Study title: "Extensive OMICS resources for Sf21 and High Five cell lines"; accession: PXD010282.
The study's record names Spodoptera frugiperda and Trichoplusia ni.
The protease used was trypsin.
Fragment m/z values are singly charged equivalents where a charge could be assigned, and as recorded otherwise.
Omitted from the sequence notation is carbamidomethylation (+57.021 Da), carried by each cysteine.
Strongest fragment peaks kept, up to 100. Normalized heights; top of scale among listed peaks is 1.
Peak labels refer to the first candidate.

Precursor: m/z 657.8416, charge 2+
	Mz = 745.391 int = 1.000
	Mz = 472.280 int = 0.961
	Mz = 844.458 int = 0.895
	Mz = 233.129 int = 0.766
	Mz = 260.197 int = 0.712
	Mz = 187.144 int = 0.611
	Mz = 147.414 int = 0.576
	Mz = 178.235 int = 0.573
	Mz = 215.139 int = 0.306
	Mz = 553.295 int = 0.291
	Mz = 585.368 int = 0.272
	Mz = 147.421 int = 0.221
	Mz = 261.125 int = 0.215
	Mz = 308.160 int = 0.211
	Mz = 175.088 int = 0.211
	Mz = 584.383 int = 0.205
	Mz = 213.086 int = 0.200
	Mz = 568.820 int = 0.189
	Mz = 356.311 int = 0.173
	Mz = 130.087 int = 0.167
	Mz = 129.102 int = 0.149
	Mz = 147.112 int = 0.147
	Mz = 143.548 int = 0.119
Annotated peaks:
147.112 y(1)
260.197 y(2)
472.280 y(4)
585.368 y(5)
745.391 y(6)
844.458 y(7)
308.160 b(3)
129.102 y(1)-H2O
130.087 y(1)-NH3
213.086 int(PD)
233.129 int(PY-CO)
261.125 int(PY)
Candidate: (-17.03)-QVPYVCLPDLK (0.99)
Mods: cyclisation to pyroglutamate on the N-terminus | Elemental formula: C61H95N13O17S | Calculated monoisotopic mass: 1313.6690 Da | Error: -0.2 ppm | Explained intensity: 62% | Backbone bonds with an ion: 7 of 10 | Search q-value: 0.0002 | Organism: Trichoplusia ni | Order taken from the database: Q1-P3, P8-D9